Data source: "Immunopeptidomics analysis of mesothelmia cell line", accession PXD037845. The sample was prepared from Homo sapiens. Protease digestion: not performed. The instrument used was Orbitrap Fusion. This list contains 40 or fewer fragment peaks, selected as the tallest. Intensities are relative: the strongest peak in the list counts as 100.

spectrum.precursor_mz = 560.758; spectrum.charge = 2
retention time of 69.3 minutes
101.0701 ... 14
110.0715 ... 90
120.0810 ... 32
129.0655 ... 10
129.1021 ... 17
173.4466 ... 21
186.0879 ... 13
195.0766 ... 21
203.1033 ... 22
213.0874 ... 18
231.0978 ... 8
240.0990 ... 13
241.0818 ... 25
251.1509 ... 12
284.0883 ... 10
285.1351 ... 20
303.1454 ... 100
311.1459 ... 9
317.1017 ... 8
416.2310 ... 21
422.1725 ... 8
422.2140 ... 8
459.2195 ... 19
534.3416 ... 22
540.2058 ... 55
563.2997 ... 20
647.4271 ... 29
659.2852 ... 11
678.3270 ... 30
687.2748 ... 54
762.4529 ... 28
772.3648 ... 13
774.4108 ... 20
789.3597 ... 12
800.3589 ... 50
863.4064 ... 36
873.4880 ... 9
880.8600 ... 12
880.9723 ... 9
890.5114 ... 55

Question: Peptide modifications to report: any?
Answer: No, none to report.

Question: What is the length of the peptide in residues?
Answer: Its length is 9 residues.

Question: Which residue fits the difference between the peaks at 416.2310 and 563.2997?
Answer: A difference of 147.0687 is observed; it matches phenylalanine (F), residue mass 147.0684.

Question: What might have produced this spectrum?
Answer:
1. QEGQDFLHF	very high

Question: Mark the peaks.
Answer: 303.1454 y2+, 110.0715 immonium H, 540.2058 b5-H2O+, 687.2748 b6-H2O+, 800.3589 b7-H2O+, 863.4064 y7+, 120.0810 immonium F, 678.3270 y5+, 241.0818 b2-NH3+, 416.2310 y3+, 285.1351 y2-H2O+, 563.2997 y4+, 101.0701 a1+, 240.0990 b2-H2O+, 186.0879 internal GQ, 789.3597 y6-NH3+, 251.1509 internal LH

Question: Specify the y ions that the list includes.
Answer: y2, y3, y4, y5 and y7.